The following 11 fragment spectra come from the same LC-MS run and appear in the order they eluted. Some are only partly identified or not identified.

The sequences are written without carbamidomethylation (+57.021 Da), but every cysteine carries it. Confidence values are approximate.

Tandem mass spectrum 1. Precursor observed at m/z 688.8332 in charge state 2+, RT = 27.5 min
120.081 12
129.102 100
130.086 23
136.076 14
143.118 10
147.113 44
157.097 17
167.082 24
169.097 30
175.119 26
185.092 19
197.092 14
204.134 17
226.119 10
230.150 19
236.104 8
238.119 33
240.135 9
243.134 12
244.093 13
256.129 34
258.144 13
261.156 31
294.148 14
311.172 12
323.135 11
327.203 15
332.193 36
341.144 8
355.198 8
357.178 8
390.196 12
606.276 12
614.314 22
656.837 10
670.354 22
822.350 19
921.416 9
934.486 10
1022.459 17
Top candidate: PSAVTVSESENEK
Confidence: 0.99
Mods: none
Cleavages seen: 8 of 12
Stretches of unproven order: P1-S2, S7-E8, S9-E10, N11-E12
Peak assignments: 129.102: y1-H2O, 147.113: y1, 256.129: b3, 238.119: b3-H2O, 167.082: b2-H2O, 130.086: y1-NH3, 822.350: y7, 185.092: b2, 157.097: a2, 1022.459: y9, 327.203: a4, 258.144: y2-H2O, 390.196: y3, 606.276: y5, 921.416: y8, 355.198: b4

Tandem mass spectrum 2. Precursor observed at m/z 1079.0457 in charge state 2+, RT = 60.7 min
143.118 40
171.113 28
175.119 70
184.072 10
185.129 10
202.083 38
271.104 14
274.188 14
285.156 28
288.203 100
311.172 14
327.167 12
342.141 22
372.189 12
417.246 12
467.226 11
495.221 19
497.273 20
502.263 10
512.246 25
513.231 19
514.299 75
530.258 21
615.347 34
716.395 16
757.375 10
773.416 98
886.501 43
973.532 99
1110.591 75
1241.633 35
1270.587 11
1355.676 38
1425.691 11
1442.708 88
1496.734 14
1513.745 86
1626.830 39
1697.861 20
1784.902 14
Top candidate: GINSSALASNMHSIGTTPEIR with an M+1 precursor
Confidence: 0.99
Mods: none
Cleavages seen: 19 of 20
Stretches of unproven order: G1-I2
Peak assignments: 288.203: y2, 973.532: y9, 773.416: y7, 1442.708: y13, 1513.745: y14, 1110.591: y10, 514.299: y4, 175.119: y1, 886.501: y8, 143.118: a2, 1626.830: y15, 202.083: internal-NS, 1355.676: y12, 1241.633: y11, 615.347: y5, 285.156: b3, 171.113: b2, 512.246: b6-H2O, 530.258: b6, 497.273: y4-NH3, 1697.861: y16, 513.231: b6-NH3, 716.395: y6, 1784.902: y17, 372.189: b4, 417.246: y3, 1425.691: y13-NH3, 1270.587: b13, 185.129: internal-AL, 757.375: y14(2+), 502.263: a6, 184.072: internal-NS-H2O

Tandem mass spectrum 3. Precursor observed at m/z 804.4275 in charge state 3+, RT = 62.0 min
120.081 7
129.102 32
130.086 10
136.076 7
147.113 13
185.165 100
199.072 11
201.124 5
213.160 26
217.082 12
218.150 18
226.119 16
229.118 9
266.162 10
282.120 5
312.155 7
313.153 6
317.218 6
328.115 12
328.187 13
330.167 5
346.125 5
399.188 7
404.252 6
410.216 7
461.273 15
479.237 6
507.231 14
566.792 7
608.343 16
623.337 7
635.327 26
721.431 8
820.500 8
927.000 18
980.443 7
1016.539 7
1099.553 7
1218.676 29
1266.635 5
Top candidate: VIDTEPQSGHKPSVDVLFGSVAK with an M+1 precursor
Confidence: 0.99
Mods: none
Cleavages seen: 12 of 22
Stretches of unproven order: V1-I2, T4-E5, P6-K11, P12-D15
Peak assignments: 185.165: a2, 129.102: y1-H2O, 1218.676: y12, 635.327: internal-PQSGHK, 213.160: b2, 927.000: y18(2+), 218.150: y2, 608.343: y6, 226.119: internal-PQ, 461.273: y5, 507.231: internal-PQSGH, 328.187: b3, 147.113: y1, 328.115: internal-DTE-H2O, 217.082: internal-DT, 199.072: internal-DT-H2O, 266.162: internal-HK, 130.086: y1-NH3, 229.118: internal-ID, 721.431: y7, 820.500: y8, 399.188: internal-PSVD, 120.081: imm(F), 410.216: internal-SGHK, 1099.553: y21(2+), 312.155: internal-IDT-H2O, 317.218: y3, 404.252: y4, 313.153: internal-PQS, 201.124: y2-NH3, 282.120: internal-SGH, 330.167: internal-IDT, 346.125: internal-DTE

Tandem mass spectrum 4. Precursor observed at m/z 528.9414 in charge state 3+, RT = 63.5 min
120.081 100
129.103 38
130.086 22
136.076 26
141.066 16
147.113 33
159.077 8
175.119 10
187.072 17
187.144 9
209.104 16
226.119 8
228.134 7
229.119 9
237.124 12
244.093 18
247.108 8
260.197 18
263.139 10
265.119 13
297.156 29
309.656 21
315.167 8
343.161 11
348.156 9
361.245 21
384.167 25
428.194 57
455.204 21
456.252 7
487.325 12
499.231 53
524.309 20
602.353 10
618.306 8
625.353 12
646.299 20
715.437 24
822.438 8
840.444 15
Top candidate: (+26.02)-TYHAFVGGTTYTLK
Confidence: 0.85
Mods: an acetaldehyde adduct on the N-terminus
Cleavages seen: 9 of 13
Stretches of unproven order: T1-H3, G7-T9
Peak assignments: 120.081: imm(F), 428.194: b3, 499.231: b4, 129.103: y1-H2O, 147.113: y1, 136.076: imm(Y), 130.086: y1-NH3, 361.245: y3, 524.309: y4, 646.299: b5, 260.197: y2, 141.066: internal-GT-H2O, 209.104: internal-HA, 840.444: y8, 265.119: internal-TY, 237.124: internal-TY-CO, 625.353: y5, 263.139: a2, 159.077: internal-GT, 315.167: internal-VGGT, 822.438: y8-H2O, 247.108: internal-TY-H2O, 618.306: a5

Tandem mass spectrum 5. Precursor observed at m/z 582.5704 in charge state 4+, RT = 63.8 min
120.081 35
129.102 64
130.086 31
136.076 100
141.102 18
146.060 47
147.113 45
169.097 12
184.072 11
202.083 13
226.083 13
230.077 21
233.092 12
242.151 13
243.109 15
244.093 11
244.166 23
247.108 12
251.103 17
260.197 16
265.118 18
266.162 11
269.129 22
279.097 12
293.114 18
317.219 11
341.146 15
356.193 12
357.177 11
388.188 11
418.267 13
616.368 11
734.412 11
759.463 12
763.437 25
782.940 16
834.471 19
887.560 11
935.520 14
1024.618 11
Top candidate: EYIQNLPAGDTVHKIEVTGLK with an M+2 precursor
Confidence: 0.98
Mods: none
Cleavages seen: 10 of 20
Stretches of unproven order: E1-Y2, I3-L6, A8-V12, I15-V17
Peak assignments: 136.076: imm(Y), 129.102: y1-H2O, 147.113: y1, 130.086: y1-NH3, 265.118: a2, 293.114: b2, 260.197: y2, 782.940: y15(2+), 341.146: internal-PAGD, 418.267: y4, 759.463: y7, 356.193: internal-IQN, 244.093: internal-AGD, 388.188: b3-H2O, 317.219: y3, 1024.618: y9, 734.412: y14(2+), 887.560: y8

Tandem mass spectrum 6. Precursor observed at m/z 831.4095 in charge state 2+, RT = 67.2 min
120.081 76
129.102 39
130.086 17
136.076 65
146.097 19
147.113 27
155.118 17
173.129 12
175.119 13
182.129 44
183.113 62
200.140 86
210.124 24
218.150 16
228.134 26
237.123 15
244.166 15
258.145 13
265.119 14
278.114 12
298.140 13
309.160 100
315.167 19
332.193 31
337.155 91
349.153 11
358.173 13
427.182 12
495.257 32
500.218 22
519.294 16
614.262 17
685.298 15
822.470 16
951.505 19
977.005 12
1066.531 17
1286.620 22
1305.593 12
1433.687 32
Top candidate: QVFGYDEFRPFQK with an M+1 precursor
Confidence: 0.99
Mods: none
Cleavages seen: 7 of 12
Stretches of unproven order: Q1-V2, G4-Y5, F8-R9, P10-Q12
Peak assignments: 200.140: a2, 120.081: imm(F), 136.076: imm(Y), 129.102: y1-H2O, 1433.687: y11, 147.113: y1, 228.134: b2, 210.124: b2-H2O, 1286.620: y10, 951.505: y7, 130.086: y1-NH3, 1066.531: y8, 822.470: y6, 519.294: y4, 358.173: b3-NH3, 258.145: y2-NH3

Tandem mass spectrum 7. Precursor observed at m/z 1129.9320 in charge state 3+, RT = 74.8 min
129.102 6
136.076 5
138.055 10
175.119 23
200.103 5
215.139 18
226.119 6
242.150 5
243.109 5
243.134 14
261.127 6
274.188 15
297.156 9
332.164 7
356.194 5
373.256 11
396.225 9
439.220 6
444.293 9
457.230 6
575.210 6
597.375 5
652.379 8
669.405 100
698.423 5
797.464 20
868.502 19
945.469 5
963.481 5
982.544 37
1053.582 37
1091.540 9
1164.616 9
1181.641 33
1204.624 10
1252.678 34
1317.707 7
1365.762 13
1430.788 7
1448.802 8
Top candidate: EIVDYTKNQILIQSGTAM(+15.99)LAQANAQPQAVVR with an M+1 precursor
Confidence: 0.98
Mods: oxidation on M18
Cleavages seen: 19 of 30
Stretches of unproven order: E1-I2, V3-D4, Y5-N8, Q13-M18, P26-Q27
Peak assignments: 669.405: y6, 1053.582: y10, 982.544: y9, 1252.678: y12, 1181.641: y11, 175.119: y1, 797.464: y7, 868.502: y8, 215.139: a2, 274.188: y2, 243.134: b2, 1365.762: y13, 373.256: y3, 1204.624: b10, 1164.616: y11-NH3, 444.293: y4, 1091.540: b9, 396.225: internal-PQAV, 297.156: internal-AQP, 652.379: y6-NH3, 1448.802: y14-CH4SO, 1317.707: b11, 332.164: internal-AM(+15.99)L, 1430.788: b12, 439.220: b4-H2O, 226.119: internal-QP, 457.230: b4, 261.127: internal-M(+15.99)L, 963.481: b8, 200.103: internal-AQ, 945.469: b8-H2O, 356.194: internal-NQI, 136.076: imm(Y), 242.150: internal-QI, 243.109: internal-NQ

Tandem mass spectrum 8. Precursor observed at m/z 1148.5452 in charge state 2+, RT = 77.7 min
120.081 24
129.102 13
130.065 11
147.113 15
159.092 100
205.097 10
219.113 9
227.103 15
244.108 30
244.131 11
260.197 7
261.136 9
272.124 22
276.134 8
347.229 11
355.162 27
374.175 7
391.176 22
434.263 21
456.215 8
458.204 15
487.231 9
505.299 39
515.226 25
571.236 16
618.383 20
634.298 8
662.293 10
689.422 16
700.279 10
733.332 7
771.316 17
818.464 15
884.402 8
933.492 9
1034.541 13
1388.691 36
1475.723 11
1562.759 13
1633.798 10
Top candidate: DGVWGFASSPEQTDEAIASSIK with an M+1 precursor
Confidence: 0.99
Mods: none
Cleavages seen: 17 of 21
Stretches of unproven order: D1-V3, P10-Q12
Peak assignments: 159.092: imm(W), 505.299: y5, 1388.691: y13, 244.108: internal-WG, 355.162: internal-PEQ, 515.226: b5, 120.081: imm(F), 391.176: internal-WGF, 272.124: b3, 434.263: y4, 618.383: y6, 571.236: internal-PEQTD, 689.422: y7, 818.464: y8, 227.103: internal-PE, 147.113: y1, 458.204: b4, 1562.759: y15, 129.102: y1-H2O, 1034.541: y10, 1475.723: y14, 244.131: a3, 347.229: y3, 205.097: internal-GF, 662.293: b6, 700.279: internal-PEQTDE, 1633.798: y16, 219.113: internal-FA, 933.492: y9, 487.231: a5, 634.298: a6, 276.134: internal-GFA, 733.332: b7, 260.197: y2

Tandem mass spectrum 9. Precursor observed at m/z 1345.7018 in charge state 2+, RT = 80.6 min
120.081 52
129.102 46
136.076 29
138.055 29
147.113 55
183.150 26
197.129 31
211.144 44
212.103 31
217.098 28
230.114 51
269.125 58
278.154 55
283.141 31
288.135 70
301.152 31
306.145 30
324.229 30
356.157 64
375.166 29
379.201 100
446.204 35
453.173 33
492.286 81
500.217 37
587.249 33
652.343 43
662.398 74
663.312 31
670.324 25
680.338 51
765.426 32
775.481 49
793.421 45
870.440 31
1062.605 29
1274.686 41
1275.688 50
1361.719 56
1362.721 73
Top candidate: FSAAASPGNSGGPLISPDGMVLGIITMK with an M+2 precursor
Confidence: 0.90
Mods: none
Cleavages seen: 10 of 27
Stretches of unproven order: F1-A3, A4-I15, P17-D18, G19-V21, G23-I24
Peak assignments: 379.201: y3, 492.286: y4, 662.398: y6, 1362.721: y13 iso1, 288.135: b3-H2O, 356.157: internal-SPGN, 269.125: internal-PGN, 1361.719: y13, 278.154: y2, 147.113: y1, 120.081: imm(F), 230.114: internal-SAA, 1275.688: y12 iso1, 775.481: y7, 129.102: y1-H2O, 211.144: internal-PL, 1274.686: y12, 500.217: internal-PDGMV, 212.103: internal-GGP, 301.152: internal-SAAA, 306.145: b3, 324.229: internal-PLI, 1062.605: y10, 217.098: b2-H2O, 183.150: internal-PL-CO

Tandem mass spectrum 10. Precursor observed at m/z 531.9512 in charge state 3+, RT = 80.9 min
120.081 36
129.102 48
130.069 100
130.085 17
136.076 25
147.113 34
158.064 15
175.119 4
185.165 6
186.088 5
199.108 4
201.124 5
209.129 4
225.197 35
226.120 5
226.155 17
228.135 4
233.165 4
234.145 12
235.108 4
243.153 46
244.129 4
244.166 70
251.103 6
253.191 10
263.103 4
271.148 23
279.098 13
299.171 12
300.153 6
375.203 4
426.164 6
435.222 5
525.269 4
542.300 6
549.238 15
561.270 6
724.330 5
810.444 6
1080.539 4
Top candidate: (+26.02)-MIYDFLNAIKDPK
Confidence: 0.40
Peak assignments: 130.069: a1, 244.166: y2, 129.102: y1-H2O, 243.153: a2, 120.081: imm(F), 147.113: y1, 136.076: imm(Y), 271.148: b2, 130.085: y1-NH3, 226.155: y2-H2O, 158.064: b1, 549.238: b4, 279.098: internal-YD, 299.171: internal-LNA, 426.164: internal-YDF, 251.103: internal-YD-CO, 186.088: internal-NA, 244.129: internal-KD, 263.103: internal-DF, 375.203: internal-FLN, 235.108: internal-DF-CO, 228.135: internal-LN

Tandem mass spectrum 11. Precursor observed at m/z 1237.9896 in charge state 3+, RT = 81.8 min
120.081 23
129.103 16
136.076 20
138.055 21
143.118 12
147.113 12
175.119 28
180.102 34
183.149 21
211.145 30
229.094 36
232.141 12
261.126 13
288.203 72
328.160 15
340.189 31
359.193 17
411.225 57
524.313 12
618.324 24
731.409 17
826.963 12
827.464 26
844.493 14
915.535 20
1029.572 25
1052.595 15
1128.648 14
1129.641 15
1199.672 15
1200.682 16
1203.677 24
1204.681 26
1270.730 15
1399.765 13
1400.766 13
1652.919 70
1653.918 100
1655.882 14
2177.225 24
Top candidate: IM(+15.99)SGEMATLDVANALPLEAIPVGFTVHNIELTIGR with an M+3 precursor
Confidence: 0.55
Could also be: IMSGEM(+15.99)ATLDVANALPLEAIPVGFTVHNIELTIGR with an M+3 precursor, 0.05
The site of the modification is ambiguous.
Peak assignments, taking the likeliest candidate: 1653.918: y15 iso1, 1652.919: y15, 411.225: internal-PLEA, 340.189: internal-PLE, 175.119: y1, 827.464: y15(2+) iso1, 120.081: imm(F), 915.535: y8, 1052.595: y9, 1400.766: y12 iso1, 261.126: b2, 1399.765: y12, 826.963: y15(2+), 524.313: internal-PLEAI, 232.141: y2

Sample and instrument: Species sampled: Treponema denticola ATCC 35405. The sample: strain: ATCC 35405. Peptides were generated by digestion with trypsin. Tandem mass spectra were obtained on Q Exactive by means of HCD fragmentation.